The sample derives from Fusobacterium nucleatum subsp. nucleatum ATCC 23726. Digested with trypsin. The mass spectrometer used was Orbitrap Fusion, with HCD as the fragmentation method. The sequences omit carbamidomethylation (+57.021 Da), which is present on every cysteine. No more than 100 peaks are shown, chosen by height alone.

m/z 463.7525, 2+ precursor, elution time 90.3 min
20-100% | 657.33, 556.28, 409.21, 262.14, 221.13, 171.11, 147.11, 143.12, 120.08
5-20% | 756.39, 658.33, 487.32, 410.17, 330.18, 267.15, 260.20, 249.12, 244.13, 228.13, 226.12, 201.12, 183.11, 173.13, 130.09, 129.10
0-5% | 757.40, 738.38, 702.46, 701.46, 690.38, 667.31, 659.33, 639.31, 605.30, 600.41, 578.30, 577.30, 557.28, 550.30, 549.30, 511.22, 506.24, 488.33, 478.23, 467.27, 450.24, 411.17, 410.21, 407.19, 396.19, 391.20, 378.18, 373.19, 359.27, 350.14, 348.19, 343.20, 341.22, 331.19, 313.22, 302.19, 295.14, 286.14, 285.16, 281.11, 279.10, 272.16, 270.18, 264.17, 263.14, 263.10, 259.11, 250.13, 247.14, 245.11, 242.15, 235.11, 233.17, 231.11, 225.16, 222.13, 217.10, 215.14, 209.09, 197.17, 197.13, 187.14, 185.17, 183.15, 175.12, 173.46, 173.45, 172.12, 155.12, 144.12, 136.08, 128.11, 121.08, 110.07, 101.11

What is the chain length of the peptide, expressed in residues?
8 residues in total.

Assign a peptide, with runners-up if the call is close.
1) GLVTFFDK: 99%

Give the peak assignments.
101.11 K immonium, 120.08 F immonium, 121.08 F immonium iso1, 129.10 y1-H2O+, 130.09 y1-NH3+, 143.12 a2+, 144.12 a2+ iso1, 147.11 y1+, 171.11 b2+, 172.12 b2+ iso1, 173.13 internal-VT-CO, 183.11 internal-VT-H2O, 201.12 internal-VT, 221.13 internal-TF-CO, 222.13 internal-TF-CO iso1, 231.11 internal-TF-H2O, 235.11 internal-FD-CO, 244.13 y2-H2O+, 245.11 y2-NH3+, 249.12 internal-TF, 250.13 internal-TF iso1, 262.14 y2+, 263.10 internal-FD, 263.14 y2+ iso1, 267.15 internal-FF-CO, 270.18 b3+, 295.14 internal-FF, 330.18 internal-VTF-H2O, 331.19 internal-VTF-H2O iso1, 348.19 internal-VTF, 378.18 internal-TFF-H2O, 391.20 y3-H2O+, 396.19 internal-TFF, 409.21 y3+, 410.17 internal-FFD, 410.21 y3+ iso1, 411.17 internal-FFD iso1, 511.22 internal-TFFD, 556.28 y4+, 557.28 y4+ iso1, 639.31 y5-H2O+, 657.33 y5+, 658.33 y5+ iso1, 659.33 y5+ iso2, 738.38 y6-H2O+, 756.39 y6+, 757.40 y6+ iso1

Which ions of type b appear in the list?
b2 and b3.